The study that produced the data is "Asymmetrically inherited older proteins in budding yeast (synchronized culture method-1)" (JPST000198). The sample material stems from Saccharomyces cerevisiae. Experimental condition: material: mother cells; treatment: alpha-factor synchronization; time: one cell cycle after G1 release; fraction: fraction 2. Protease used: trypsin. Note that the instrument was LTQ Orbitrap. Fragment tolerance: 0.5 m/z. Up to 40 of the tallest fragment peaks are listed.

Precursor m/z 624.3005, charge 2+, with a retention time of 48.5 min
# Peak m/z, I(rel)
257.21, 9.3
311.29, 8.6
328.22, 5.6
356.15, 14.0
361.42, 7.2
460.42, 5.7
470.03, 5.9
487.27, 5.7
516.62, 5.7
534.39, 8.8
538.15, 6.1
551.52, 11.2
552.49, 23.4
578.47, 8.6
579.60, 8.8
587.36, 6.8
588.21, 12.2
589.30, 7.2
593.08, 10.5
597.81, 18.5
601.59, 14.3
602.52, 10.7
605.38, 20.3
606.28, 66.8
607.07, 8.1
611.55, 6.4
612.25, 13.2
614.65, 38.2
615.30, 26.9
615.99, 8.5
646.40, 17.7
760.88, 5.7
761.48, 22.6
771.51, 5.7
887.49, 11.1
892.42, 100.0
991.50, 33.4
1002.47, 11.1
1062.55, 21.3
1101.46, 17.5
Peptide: ANAVMDGEVDVK (firm, 99%)
Modifications: none
Elemental formula: C51H86N14O20S
Mass error: +0.1 ppm
Bond coverage: 9 of 11
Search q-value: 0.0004
Neutral mass: 1246.586 Da
Fragment annotation:
  361.42 y3
  460.42 y4
  646.40 y6
  761.48 y7
  892.42 y8
  991.50 y9
  1062.55 y10
  257.21 b3
  356.15 b4
  487.27 b5
  887.49 b9
  1002.47 b10
  1101.46 b11
  328.22 a4
  615.30 precursor-H2O^2+